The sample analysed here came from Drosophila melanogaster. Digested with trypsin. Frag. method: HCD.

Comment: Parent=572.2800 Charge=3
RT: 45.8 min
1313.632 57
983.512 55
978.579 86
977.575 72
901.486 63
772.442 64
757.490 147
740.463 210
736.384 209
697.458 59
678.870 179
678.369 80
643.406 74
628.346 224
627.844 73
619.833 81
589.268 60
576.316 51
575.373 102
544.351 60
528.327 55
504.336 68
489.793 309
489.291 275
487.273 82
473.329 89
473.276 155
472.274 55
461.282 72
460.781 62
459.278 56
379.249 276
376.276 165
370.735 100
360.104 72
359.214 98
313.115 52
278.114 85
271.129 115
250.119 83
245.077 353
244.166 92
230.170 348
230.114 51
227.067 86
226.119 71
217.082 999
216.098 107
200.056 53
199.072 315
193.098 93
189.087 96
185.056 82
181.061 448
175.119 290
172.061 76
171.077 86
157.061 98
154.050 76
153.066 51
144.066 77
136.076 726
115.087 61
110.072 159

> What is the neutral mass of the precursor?
Multiplying (m/z − 1.00728) by 3 gives a neutral mass of 1713.818 Da.

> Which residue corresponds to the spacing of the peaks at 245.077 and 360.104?
Observed 115.027, residue mass 115.027, matched to aspartate (D).

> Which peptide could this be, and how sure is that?
DEDTNYGYPQK[TMT6plex]R
Assignment confidence: secure, 99%
Runners-up: none close

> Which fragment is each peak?
ion	m/z
a2	217.082
Imm-Y	136.076
b2	245.077
tag ion	230.170
y6²⁺ iso1	489.793
y1	175.119
y4²⁺	379.249
y6²⁺	489.291
y4-NH3	740.463
y4	757.490
internal TN	216.098
y4-NH3²⁺	370.735
y6 iso1	978.579
b2-H2O	227.067
internal NY	278.114
internal NY-CO	250.119
y9²⁺	678.369
y3-NH3	643.406
y8²⁺	627.844
y6	977.575
b3	360.104
y5²⁺ iso1	461.282
internal PQ	226.119
y5²⁺	460.781

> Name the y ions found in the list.
y1, y4, y5, y6, y8 and y9.